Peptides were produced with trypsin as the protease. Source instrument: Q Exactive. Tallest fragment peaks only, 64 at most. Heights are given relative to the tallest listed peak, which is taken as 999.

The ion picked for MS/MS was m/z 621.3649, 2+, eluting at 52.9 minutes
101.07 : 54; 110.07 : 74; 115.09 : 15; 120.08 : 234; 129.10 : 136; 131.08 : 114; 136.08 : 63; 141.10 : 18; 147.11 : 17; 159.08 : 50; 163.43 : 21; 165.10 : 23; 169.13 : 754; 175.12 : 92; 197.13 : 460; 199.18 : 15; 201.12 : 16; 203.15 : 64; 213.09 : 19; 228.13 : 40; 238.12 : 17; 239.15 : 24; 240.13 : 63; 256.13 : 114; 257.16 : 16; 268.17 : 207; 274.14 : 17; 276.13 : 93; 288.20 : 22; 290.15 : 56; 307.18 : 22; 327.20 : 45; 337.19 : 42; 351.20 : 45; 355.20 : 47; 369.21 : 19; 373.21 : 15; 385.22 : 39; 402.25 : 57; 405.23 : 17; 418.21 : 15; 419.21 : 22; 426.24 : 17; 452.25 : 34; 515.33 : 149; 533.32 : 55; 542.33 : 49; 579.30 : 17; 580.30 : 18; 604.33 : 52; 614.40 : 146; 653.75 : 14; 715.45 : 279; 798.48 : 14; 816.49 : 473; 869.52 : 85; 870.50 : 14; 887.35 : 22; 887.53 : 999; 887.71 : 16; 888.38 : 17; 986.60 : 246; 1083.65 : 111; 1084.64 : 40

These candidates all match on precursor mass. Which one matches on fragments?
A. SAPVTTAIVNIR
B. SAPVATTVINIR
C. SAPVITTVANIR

B

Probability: 99%
Assigned peaks: 887.53 y8 | 169.13 int. PV-CO | 816.49 y7 | 197.13 int. PV | 715.45 y6 | 986.60 y9 | 268.17 int. APV | 515.33 y4 | 614.40 y5 | 131.08 a2 | 256.13 b3 | 1083.65 y10 | 175.12 y1 | 869.52 y8-H2O | 402.25 y3 | 533.32 y10-H2O(2+) | 159.08 b2 | 542.33 y10(2+) | 355.20 b4 | 327.20 a4 | 337.19 b4-H2O | 228.13 a3 | 385.22 y3-NH3 | 288.20 y2 | 369.21 int. PVAT | 238.12 b3-H2O | 274.14 int. ATT | 201.12 int. TV | 373.21 int. VATT | 798.48 y7-H2O | 870.50 y8-NH3